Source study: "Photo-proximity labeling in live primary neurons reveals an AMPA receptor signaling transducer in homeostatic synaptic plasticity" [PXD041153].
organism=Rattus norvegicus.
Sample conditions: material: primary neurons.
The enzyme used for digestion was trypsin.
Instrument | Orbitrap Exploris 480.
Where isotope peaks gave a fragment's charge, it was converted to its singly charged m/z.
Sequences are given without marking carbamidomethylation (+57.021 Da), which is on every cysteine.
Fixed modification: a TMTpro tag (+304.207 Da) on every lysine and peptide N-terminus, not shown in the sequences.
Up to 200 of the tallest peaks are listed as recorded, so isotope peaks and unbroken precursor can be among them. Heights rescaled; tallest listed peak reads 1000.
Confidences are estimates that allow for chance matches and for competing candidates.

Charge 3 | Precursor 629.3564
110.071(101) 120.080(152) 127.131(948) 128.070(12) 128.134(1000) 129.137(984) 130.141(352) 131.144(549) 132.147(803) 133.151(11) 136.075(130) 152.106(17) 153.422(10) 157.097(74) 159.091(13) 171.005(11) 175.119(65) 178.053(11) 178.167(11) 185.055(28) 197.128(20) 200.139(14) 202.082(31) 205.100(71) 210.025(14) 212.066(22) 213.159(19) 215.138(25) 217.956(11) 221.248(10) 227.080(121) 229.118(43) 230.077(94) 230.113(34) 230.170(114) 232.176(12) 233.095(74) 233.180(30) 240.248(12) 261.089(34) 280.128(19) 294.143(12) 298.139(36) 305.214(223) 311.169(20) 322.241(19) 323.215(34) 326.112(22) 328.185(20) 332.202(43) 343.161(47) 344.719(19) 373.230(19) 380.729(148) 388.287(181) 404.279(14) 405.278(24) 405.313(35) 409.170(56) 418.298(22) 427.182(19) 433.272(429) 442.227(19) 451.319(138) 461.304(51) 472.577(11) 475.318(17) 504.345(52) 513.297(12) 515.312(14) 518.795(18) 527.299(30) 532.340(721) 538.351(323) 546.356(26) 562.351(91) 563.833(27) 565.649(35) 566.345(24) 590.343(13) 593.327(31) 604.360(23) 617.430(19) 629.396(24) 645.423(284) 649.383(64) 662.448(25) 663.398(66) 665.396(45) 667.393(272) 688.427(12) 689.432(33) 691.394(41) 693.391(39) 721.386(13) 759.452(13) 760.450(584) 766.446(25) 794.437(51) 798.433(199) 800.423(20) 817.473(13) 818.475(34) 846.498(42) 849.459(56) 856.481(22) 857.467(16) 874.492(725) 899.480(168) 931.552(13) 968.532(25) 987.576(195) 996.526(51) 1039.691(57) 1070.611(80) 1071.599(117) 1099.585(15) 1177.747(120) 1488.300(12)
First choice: QVLDNLTMEKS [99%]
PTMs: only the fixed ones; Chemical formula: C69[13C]14H142N16[15N]4O26S; Neutral mass: 1885.047 Da; Order not shown by the fragments: K10-S11
Identified fragments: 127.131: reporter, 128.134: reporter, 129.137: reporter, 130.141: reporter, 131.144: reporter, 132.147: reporter, 133.151: reporter, 197.128: int. LT-H2O, 202.082: int. DN-CO, 205.100: int. TM-CO, 213.159: int. VL, 215.138: int. LT, 229.118: int. LD, 230.077: int. DN, 233.095: int. TM, 261.089: int. ME, 305.214: cleaved tag, 328.185: int. VLD, 343.161: int. LDN, 405.278: a1, 433.272: b1, 442.227: int. VLDN, 504.345: a2, 515.312: b2-NH3, 532.340: b2, 538.351: y2, 562.351: int. EK, 617.430: a3, 645.423: b3, 649.383: y3-H2O, 667.393: y3, 693.391: int. MEK, 760.450: b4, 794.437: int. TMEK, 798.433: y4, 846.498: a5, 856.481: b5-H2O, 857.467: b5-NH3, 874.492: b5, 899.480: y5, 987.576: b6, 1070.611: b7-H2O, 1071.599: b7-NH3